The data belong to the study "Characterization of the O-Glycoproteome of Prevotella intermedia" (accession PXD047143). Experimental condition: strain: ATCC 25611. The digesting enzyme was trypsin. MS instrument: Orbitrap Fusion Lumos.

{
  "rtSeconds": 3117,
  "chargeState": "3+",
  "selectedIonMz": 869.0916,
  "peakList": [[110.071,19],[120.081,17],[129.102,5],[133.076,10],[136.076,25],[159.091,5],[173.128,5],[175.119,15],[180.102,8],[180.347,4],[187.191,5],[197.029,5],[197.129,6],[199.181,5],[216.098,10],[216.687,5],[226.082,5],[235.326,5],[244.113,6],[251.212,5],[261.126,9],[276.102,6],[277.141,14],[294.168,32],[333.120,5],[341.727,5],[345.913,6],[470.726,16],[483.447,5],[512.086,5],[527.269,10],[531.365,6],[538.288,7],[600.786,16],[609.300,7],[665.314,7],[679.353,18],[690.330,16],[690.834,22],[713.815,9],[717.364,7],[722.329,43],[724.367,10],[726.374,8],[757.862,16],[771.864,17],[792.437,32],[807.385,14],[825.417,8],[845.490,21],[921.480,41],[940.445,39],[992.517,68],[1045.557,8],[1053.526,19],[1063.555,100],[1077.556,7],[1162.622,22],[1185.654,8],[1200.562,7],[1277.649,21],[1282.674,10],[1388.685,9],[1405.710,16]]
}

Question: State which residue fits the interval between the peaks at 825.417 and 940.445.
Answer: The spacing of 115.028 matches aspartate (D), whose residue mass is 115.027.

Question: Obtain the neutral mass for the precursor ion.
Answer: Evaluating 3 × (m/z − 1.00728) gives 2604.253 Da.

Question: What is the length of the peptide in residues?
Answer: Residues: 21.

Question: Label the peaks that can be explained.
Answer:
* 110.071 = H immonium
* 120.081 = F immonium
* 136.076 = Y immonium
* 159.091 = W immonium
* 175.119 = y1
* 261.126 = internal LM(+15.99)
* 276.102 = internal M(+15.99)Q
* 277.141 = b2-NH3
* 294.168 = b2
* 470.726 = b7^2+
* 527.269 = b8^2+
* 538.288 = b4
* 600.786 = b9^2+
* 679.353 = y5
* 713.815 = b11-NH3^2+
* 722.329 = b11^2+
* 724.367 = b5
* 771.864 = b12^2+
* 792.437 = y6
* 807.385 = b13^2+
* 825.417 = b6
* 921.480 = y7
* 940.445 = b7
* 992.517 = y8
* 1053.526 = b8
* 1063.555 = y9
* 1162.622 = y10
* 1200.562 = b9
* 1277.649 = y11
* 1388.685 = y12-NH3
* 1405.710 = y12

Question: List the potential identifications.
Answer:
#1 HRPFWTDLM(+15.99)QDVAAELNNYIR (secure, 99%)